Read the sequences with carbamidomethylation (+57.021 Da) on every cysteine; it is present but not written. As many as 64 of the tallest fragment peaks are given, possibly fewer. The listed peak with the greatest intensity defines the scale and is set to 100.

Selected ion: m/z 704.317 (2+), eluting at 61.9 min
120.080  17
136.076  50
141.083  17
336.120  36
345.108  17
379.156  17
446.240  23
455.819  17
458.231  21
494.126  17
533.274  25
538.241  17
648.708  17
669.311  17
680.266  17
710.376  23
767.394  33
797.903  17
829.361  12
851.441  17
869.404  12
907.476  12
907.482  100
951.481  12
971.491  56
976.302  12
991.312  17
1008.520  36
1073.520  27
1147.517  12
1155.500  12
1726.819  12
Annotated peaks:
971.491 y8
136.076 imm Y
1008.520 y9-CH4SO
336.120 b3
767.394 y6
446.240 int. GLFQ
710.376 y5
120.080 imm F
680.266 b7-H2O
907.476 y8-CH4SO
Candidate: DGYTGFGLFQM(ox)R
Match confidence: leaning, 70%
Precursor neutral mass: 1406.619 Da

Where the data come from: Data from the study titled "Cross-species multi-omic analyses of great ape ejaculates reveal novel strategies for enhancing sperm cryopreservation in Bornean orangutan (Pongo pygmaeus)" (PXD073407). Species listed for the study: Pan troglodytes and Pongo pygmaeus. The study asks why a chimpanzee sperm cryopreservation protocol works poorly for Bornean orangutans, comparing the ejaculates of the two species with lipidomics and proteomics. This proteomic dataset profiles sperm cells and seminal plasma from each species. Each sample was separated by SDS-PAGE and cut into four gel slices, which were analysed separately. Conditions of this sample: material: sperm cells. For digestion, trypsin was used. The measurements were made on Orbitrap Fusion.